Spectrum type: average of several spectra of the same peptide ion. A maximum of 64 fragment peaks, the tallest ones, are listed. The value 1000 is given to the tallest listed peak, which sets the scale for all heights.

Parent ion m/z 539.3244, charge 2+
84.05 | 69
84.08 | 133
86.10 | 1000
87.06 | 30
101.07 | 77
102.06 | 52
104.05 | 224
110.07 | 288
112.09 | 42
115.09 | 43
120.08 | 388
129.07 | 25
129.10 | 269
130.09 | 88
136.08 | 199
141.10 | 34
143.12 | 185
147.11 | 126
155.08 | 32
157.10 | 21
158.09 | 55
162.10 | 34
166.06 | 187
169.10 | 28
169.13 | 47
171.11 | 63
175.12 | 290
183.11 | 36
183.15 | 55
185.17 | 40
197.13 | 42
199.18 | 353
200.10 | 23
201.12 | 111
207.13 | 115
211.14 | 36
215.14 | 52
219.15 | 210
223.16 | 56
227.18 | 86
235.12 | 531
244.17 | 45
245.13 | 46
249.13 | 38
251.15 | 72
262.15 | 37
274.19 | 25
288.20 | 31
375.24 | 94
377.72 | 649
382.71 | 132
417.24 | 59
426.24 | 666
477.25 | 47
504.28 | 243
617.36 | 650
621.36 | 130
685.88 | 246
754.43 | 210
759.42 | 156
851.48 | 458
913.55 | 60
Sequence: LLPHLEISR (confidence 99%)
Modified residues: none | Theoretical neutral mass: 1076.6342 Da | Matched intensity: 65% | Protein: 5-amino-6-(5-phospho-D-ribitylamino)uracil phosphatase YigB (yigB, P0ADP0) | Location: 222-230 | Protein's organism: Escherichia coli | Order not shown by the fragments: none
Ion assignments:
| m/z | ion |
|---|---|
| 84.05 | Imm-E-H2O |
| 86.10 | Imm-L/I |
| 102.06 | Imm-E |
| 110.07 | Imm-H |
| 112.09 | Imm-R-NH3 |
| 158.09 | y1-NH3 |
| 175.12 | y1 |
| 183.11 | internal IS-H2O |
| 183.15 | internal LP-CO |
| 199.18 | a2 |
| 201.12 | internal IS |
| 207.13 | internal PH-CO |
| 211.14 | internal LP |
| 223.16 | internal HL-CO |
| 227.18 | b2 |
| 235.12 | internal PH |
| 245.13 | y2-NH3 |
| 251.15 | internal HL |
| 262.15 | y2 |
| 375.24 | y3 |
| 377.72 | y6++ |
| 417.24 | y7-H2O++ |
| 426.24 | y7++ |
| 477.25 | internal PHLE |
| 504.28 | y4 |
| 617.36 | y5 |
| 754.43 | y6 |
| 851.48 | y7 |

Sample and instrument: Source species: Escherichia coli. Precursors were fragmented using HCD.